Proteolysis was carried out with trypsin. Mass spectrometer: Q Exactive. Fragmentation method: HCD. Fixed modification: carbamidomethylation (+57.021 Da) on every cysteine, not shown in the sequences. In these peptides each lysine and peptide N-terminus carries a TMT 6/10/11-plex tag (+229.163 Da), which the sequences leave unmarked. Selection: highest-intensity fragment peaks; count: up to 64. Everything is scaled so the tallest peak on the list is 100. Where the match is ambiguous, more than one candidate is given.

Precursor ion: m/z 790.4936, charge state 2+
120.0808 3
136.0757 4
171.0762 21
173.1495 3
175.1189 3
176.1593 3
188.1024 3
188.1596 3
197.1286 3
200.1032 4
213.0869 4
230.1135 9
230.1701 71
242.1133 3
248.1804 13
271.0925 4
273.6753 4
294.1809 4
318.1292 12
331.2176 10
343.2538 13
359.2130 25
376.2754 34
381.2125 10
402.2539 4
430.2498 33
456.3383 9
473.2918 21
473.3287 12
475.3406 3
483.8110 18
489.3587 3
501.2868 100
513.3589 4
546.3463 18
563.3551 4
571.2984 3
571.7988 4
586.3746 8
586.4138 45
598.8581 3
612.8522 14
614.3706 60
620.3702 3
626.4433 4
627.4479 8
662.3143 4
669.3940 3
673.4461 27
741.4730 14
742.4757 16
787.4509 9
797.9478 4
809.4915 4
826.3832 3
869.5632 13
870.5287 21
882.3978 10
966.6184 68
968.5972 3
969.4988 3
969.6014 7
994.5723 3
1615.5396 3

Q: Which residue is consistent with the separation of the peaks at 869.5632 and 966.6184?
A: A residue mass of 97.0528, that of proline (P), matches the observed gap of 97.0552.

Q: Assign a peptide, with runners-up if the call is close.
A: EAALPPVSPLK - 0.99

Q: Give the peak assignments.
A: b3 = 501.29, tag ion = 230.17, y7 = 966.62, b4 = 614.37, y3 = 586.41, y1 = 376.28, b2 = 430.25, y4 = 673.45, b1 = 359.21, a3 = 473.29, y7++ = 483.81, y6 = 869.56, a1 = 331.22, internal PPVS = 381.21, a4 = 586.37, a2 = 402.25, internal PPV = 294.18, y2 = 489.36, b8 = 994.57, internal PV = 197.13

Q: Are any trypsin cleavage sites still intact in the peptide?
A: None present.

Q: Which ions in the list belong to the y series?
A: y1, y2, y3, y4, y6 and y7.

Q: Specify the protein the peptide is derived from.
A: Eukaryotic translation initiation factor 4 gamma 1 (EIF4G1, Q04637), residues 1224 to 1234.

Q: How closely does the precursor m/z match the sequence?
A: Error -1.5 ppm vs. calculated m/z 790.4948.